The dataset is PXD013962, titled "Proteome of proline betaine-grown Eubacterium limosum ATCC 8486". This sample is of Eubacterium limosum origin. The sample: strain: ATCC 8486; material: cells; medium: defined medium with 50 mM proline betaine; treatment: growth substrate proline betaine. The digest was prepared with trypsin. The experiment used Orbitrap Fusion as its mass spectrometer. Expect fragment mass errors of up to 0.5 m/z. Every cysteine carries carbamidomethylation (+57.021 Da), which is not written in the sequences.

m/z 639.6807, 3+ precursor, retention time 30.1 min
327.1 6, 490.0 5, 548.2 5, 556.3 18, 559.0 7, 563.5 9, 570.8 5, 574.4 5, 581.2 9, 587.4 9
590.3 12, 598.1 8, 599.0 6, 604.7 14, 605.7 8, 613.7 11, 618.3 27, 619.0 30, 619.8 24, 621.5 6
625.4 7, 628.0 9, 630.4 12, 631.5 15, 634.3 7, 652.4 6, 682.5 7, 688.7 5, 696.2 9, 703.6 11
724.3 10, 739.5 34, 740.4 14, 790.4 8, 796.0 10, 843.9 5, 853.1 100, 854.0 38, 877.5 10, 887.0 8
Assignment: LVNLSSAHVGSLGGIM[Oxidation]AFK
Conf.: 99%
PTMs: oxidation on M16
Precursor mass error: +0.7 ppm
Share of listed intensity explained: 44%
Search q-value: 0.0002
Precursor neutral mass: 1916.020 Da
Stretches of unproven order: L1-V2, L4-S5, A7-H8, V9-L12, M16-K19
Peak labels:
327.1 → b3
548.2 → y11^2+
590.3 → b12^2+
618.3 → b13^2+
625.4 → y5
652.4 → y13^2+
682.5 → y6
696.2 → y14^2+
703.6 → b15^2+
739.5 → y7 or y15^2+
796.0 → y16^2+
843.9 → y17-H2O^2+
853.1 → y17^2+